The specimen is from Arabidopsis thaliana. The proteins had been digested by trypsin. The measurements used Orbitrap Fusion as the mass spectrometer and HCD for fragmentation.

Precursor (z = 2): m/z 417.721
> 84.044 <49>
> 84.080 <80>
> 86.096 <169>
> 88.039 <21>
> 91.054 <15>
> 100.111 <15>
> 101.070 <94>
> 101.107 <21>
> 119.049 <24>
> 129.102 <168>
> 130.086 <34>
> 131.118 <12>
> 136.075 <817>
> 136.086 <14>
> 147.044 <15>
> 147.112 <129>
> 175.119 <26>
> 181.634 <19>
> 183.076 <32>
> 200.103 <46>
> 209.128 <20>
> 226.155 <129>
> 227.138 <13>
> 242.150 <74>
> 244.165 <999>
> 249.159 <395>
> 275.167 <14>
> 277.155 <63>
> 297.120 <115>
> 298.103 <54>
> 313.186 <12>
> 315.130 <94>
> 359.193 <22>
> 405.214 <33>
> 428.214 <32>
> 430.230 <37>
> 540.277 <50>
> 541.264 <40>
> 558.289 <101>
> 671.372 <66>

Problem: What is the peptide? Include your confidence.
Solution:
* YLQADPK (0.99)

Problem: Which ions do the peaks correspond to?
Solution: 84.044 = imm Q-NH3, 84.080 = imm K-NH3, 86.096 = imm L/I, 88.039 = imm D, 101.070 = imm Q, 101.107 = imm K, 129.102 = y1-H2O+, 130.086 = y1-NH3+, 136.075 = imm Y, 147.112 = y1+, 200.103 = QA internal, 226.155 = y2-H2O+, 227.138 = y2-NH3+, 242.150 = LQ internal, 244.165 = y2+, 249.159 = a2+, 277.155 = b2+, 313.186 = LQA internal, 315.130 = QAD internal, 359.193 = y3+, 405.214 = b3+, 428.214 = LQAD internal, 430.230 = y4+, 540.277 = y5-H2O+, 541.264 = y5-NH3+, 558.289 = y5+, 671.372 = y6+

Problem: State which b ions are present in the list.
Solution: b2 and b3.

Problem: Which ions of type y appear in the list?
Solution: y1, y2, y3, y4, y5 and y6.

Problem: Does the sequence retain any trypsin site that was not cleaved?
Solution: None present.

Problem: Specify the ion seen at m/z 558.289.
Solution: Ion: y5+. m/z: 558.289. Corresponds to the last 5 residues (QADPK), charge 1+.